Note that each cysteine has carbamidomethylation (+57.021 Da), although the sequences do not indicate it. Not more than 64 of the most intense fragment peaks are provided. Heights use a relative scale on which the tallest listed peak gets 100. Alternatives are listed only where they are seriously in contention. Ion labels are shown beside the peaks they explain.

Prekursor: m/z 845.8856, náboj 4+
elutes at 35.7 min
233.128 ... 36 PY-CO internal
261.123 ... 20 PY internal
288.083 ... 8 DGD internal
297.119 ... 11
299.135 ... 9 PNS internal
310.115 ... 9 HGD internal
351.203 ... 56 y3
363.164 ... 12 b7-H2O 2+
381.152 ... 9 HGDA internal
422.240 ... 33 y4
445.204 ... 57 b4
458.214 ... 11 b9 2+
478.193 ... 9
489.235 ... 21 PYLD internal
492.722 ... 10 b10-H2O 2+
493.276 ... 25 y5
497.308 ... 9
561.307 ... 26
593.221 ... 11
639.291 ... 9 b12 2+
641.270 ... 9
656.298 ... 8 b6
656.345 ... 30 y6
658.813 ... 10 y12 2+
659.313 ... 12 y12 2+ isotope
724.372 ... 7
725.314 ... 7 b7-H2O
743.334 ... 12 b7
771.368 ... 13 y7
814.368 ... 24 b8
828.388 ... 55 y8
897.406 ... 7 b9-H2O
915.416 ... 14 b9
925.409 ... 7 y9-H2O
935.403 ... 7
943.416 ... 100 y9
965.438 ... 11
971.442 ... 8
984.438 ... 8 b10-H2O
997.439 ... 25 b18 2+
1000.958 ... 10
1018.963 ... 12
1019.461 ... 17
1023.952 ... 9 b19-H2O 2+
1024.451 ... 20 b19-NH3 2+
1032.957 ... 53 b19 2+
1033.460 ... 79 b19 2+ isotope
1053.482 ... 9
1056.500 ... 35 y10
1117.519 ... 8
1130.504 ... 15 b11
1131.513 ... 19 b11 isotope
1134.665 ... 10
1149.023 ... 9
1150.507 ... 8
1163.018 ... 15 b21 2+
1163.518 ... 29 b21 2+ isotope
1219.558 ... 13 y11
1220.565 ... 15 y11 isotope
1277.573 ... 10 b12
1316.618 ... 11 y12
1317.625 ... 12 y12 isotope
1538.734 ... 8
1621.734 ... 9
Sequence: KSNDPNSATSQFFIM(ox)HGDAPYLDGDYAAFGK
Posterior probability: 0.99
Modifications: oxidation on M15; Precursor mass error: +1.2 ppm; Intensity explained: 83%; Protein match: Peptidyl-prolyl cis-trans isomerase (Cthe_0068, A3DBI0); Position in protein: 130-160; Taxon: Acetivibrio thermocellus; Residues whose order the peaks leave open: K1-D4, P5-N6, S10-Q11, F13-D18, F29-K31

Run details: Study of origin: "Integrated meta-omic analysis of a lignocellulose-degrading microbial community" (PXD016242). Conditions of this sample: organism: SEM1b microbial consortium (Ruminiclostridium thermocellum, Coprothermobacter proteolyticus, Methanothermobacter thermautotrophicus and others); material: cells from culture; medium: spruce cellulose medium; time: 13 h. The digestion used trypsin. Data were collected with HCD fragmentation on Q Exactive.